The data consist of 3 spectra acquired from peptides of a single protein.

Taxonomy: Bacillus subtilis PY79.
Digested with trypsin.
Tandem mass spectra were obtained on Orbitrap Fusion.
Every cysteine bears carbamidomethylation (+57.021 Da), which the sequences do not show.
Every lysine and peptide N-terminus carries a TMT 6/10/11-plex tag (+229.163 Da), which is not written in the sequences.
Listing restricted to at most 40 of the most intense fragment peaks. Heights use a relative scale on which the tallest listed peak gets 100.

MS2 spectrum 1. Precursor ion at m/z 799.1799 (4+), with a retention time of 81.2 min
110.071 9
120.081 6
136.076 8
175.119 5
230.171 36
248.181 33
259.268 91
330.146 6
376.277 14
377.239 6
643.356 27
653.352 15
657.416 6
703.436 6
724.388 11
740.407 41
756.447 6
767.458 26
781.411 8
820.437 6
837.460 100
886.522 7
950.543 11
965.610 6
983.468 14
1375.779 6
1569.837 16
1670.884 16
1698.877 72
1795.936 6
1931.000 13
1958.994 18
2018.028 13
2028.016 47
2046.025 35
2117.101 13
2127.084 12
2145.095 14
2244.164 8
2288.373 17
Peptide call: FFEAGSDQTKEPYSVVIPPPNVTGR
Match probability: 99%
Also possible: nothing close
Peak identities:
m/z 120.08: immonium F
m/z 136.08: immonium Y
m/z 175.12: y1+
m/z 230.17: whole tag
m/z 377.24: b1+
m/z 643.36: y6+
m/z 653.35: b3+
m/z 724.39: b4+
m/z 740.41: y7+
m/z 781.41: b5+
m/z 820.44: y8-NH3+
m/z 837.46: y8+
m/z 950.54: y9+
m/z 983.47: b7+
m/z 1569.84: b10+
m/z 1670.88: a11+
m/z 1698.88: b11+
m/z 1795.94: b12+
m/z 1931.00: a13+
m/z 1958.99: b13+
m/z 2018.03: a14+
m/z 2028.02: b14-H2O+
m/z 2046.03: b14+
m/z 2117.10: a15+
m/z 2127.08: b15-H2O+
m/z 2145.10: b15+
m/z 2244.16: b16+

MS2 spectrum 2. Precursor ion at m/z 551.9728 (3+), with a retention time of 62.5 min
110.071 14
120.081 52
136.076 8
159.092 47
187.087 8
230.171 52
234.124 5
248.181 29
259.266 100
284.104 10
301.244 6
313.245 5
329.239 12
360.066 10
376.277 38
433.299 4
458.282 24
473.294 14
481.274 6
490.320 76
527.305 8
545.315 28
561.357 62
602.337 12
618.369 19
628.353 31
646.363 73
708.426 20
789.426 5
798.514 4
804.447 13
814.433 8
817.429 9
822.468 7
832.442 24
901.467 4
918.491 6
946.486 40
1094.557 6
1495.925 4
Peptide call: VESTWNFANK
Match probability: 99%
Also possible: nothing close
Peak identities:
m/z 120.08: immonium F
m/z 159.09: immonium W
m/z 230.17: whole tag
m/z 301.24: a1+
m/z 329.24: b1+
m/z 376.28: y1+
m/z 458.28: b2+
m/z 473.29: y2-NH3+
m/z 490.32: y2+
m/z 527.31: b3-H2O+
m/z 545.32: b3+
m/z 561.36: y3+
m/z 618.37: a4+
m/z 628.35: b4-H2O+
m/z 646.36: b4+
m/z 708.43: y4+
m/z 804.45: a5+
m/z 814.43: b5-H2O+
m/z 822.47: y5+
m/z 832.44: b5+
m/z 918.49: a6+
m/z 946.49: b6+

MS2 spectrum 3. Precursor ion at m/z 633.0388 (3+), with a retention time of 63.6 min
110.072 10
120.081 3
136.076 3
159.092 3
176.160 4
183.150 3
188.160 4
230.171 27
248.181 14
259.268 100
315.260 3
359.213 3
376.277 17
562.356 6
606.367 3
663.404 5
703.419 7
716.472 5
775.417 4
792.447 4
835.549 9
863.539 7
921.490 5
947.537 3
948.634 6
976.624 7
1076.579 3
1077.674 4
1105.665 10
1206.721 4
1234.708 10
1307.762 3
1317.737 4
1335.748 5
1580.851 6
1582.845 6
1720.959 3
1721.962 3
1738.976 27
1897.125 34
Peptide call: EKFLEETWK
Match probability: 99%
Also possible: nothing close
Peak identities:
m/z 120.08: immonium F
m/z 159.09: immonium W
m/z 230.17: whole tag
m/z 359.21: b1+
m/z 376.28: y1+
m/z 562.36: y2+
m/z 663.40: y3+
m/z 716.47: b2+
m/z 775.42: y4-NH3+
m/z 792.45: y4+
m/z 835.55: a3+
m/z 863.54: b3+
m/z 921.49: y5+
m/z 948.63: a4+
m/z 976.62: b4+
m/z 1077.67: a5+
m/z 1105.67: b5+
m/z 1206.72: a6+
m/z 1234.71: b6+
m/z 1307.76: a7+
m/z 1317.74: b7-H2O+
m/z 1335.75: b7+

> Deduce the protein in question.
Valine--tRNA ligase (valS, Q05873).

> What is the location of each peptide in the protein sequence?
FFEAGSDQTKEPYSVVIPPPNVTGR (30-54), EKFLEETWK (114-122), VESTWNFANK (569-578).

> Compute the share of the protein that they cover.
That is 44 of 880 residues, so 5%.